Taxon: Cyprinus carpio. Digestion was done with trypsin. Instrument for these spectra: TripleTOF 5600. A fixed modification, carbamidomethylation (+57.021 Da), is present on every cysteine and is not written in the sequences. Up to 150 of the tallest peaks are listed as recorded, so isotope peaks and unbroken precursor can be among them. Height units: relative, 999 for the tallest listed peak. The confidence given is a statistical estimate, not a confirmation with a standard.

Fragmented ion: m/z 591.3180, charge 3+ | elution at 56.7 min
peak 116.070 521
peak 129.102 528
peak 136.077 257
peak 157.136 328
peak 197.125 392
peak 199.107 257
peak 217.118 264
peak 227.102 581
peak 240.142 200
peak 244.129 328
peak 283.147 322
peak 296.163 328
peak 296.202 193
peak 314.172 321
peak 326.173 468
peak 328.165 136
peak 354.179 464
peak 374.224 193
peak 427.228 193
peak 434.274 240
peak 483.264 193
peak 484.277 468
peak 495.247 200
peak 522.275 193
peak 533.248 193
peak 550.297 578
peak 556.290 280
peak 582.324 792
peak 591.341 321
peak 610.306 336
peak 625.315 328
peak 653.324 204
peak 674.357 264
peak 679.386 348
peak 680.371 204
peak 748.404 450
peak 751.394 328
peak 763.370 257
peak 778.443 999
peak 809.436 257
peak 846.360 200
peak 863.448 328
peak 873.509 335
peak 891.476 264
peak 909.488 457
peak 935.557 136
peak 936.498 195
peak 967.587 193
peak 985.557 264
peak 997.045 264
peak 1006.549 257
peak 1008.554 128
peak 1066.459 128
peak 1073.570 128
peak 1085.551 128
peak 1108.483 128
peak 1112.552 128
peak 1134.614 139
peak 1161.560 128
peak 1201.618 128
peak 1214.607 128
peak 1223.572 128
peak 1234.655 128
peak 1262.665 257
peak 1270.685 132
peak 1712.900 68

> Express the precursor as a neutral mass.
A neutral mass of 1770.932 Da follows from (m/z − 1.00728) × 3.

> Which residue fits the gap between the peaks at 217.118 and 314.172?
A residue mass of 97.053, that of proline (P), matches the observed gap of 97.054.

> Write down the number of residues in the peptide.
18 residues long.

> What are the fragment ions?
116.070: y1 +P, 217.118: y2 +T, 314.172: y3 +P, 863.448: y9, 483.264: b5, 582.324: b6 +V, 679.386: b7 +P, 778.443: b8 +V, 909.488: b9 +M, 1006.549: b10 +P, 1134.614: b11 +Q, 1262.665: b13 +GA, 680.371: b14²⁺ +P, 199.107: y2-H2O, 296.163: y3-H2O, 748.404: y8-H2O, 891.476: b9-H2O, 326.173: PEV internal, 354.179: PQGA internal, 550.297: PQGAPV internal, 610.306: PVMPQG internal

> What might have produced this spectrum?
* GAKPEVPVMPQGAPVPTP | almost certain

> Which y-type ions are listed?
y1, y2, y3 and y9.

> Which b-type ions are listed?
b5, b6, b7, b8, b9, b10, b11, b13 and b14.

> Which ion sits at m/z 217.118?
The signal at m/z 217.118 corresponds to y2, namely the last 2 residues (TP), charge 1+.

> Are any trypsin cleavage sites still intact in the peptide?
Count: 0.